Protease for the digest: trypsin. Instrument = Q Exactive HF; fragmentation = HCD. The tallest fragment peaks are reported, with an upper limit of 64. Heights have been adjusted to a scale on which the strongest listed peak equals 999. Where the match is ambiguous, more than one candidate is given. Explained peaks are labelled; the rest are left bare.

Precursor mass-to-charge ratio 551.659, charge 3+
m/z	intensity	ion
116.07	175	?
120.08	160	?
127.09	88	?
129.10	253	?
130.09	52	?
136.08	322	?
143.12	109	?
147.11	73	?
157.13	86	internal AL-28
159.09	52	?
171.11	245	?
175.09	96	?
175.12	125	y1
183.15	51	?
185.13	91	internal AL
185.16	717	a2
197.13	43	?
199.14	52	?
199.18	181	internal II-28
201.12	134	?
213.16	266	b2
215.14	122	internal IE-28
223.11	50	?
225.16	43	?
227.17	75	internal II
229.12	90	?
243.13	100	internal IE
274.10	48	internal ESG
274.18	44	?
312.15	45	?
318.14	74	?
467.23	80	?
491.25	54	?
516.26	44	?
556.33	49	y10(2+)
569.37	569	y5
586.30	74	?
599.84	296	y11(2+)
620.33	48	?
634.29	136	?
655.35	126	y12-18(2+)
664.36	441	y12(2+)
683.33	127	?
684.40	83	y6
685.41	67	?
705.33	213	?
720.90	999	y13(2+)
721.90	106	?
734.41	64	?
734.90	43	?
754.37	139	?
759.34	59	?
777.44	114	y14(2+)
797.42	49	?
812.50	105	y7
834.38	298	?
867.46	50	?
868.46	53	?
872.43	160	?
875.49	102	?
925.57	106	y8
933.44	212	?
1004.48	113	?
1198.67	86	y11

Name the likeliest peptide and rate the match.
VIIESGELKDPALIR
Match probability: 99%
Also possible: nothing close

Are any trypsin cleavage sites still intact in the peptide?
missed=1; after K9.